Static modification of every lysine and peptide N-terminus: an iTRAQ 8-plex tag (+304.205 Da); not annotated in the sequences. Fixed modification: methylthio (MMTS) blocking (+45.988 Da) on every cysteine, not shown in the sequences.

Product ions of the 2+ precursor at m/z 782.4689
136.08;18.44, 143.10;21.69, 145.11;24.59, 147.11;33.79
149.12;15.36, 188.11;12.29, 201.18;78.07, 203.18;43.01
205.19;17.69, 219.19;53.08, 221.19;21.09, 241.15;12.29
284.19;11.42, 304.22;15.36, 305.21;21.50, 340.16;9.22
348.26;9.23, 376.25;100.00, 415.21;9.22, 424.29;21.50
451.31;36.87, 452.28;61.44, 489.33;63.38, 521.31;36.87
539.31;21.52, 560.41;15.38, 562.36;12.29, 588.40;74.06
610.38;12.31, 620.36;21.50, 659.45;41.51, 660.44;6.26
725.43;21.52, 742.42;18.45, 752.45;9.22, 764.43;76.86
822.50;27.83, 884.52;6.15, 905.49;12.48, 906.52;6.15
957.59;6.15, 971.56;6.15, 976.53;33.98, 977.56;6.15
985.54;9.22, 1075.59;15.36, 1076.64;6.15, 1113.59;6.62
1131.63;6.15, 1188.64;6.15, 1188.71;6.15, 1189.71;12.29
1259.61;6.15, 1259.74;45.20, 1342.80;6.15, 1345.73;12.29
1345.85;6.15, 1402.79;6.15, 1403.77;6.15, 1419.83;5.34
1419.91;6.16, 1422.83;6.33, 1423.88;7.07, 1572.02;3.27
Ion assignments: 136.08 is immonium Y; 305.21 is tag ion; 348.26 is a1; 376.25 is b1; 489.33 is b2; 560.41 is a3; 562.36 is y2-NH3; 588.40 is b3; 659.45 is b4; 822.50 is b5; 905.49 is y4; 976.53 is y5; 1075.59 is y6; 1188.71 is y7
Top hit: ALVAYYQK
Assignment confidence: very likely, 95%
Other contenders: none
PTMs: only the fixed ones; Calculated mass: 1562.9282 Da; Precursor error: -3.2 ppm; Intensity explained: 33%; Cleavages seen: 5 of 7; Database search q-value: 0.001; Species: Homo sapiens; Neutral mass: 1562.923 Da

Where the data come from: Origin (species): Homo sapiens. Sample details: strain: Calu-3; material: cells. Proteolysis: trypsin. The data come from TripleTOF 5600.